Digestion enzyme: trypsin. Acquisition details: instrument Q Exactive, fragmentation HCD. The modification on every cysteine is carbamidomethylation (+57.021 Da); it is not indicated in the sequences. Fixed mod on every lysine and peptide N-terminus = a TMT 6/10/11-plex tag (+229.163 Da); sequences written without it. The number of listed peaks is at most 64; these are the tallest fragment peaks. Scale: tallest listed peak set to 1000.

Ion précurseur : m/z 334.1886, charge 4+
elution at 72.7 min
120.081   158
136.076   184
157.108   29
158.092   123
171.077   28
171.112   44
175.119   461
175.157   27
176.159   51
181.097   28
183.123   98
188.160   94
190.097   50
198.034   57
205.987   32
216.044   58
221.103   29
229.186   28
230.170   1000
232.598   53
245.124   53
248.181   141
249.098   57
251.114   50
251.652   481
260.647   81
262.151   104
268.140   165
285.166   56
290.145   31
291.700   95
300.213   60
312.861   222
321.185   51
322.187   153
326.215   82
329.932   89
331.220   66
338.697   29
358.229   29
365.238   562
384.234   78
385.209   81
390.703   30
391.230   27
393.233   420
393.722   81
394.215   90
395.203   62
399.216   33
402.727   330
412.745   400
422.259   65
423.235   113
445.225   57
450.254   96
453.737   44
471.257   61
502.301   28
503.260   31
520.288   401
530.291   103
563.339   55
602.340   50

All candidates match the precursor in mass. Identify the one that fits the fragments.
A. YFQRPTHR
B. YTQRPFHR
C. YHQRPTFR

Choose C, YHQRPTFR.

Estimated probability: 0.99
Ions assigned:
120.08  imm(F)
136.08  imm(Y)
157.11  y1-H2O
158.09  y1-NH3
175.12  y1
230.17  intact tag
260.65  y4(2+)
285.17  internal QR
322.19  y2
329.93  prec-NH3(4+)
338.70  y5(2+)
365.24  a1
393.23  b1
393.72  y6-H2O(2+)
394.22  y6-NH3(2+)
399.22  b4-NH3(2+)
402.73  y6(2+)
423.24  y3
471.26  y7(2+)
502.30  a2
503.26  y4-NH3
520.29  y4
530.29  b2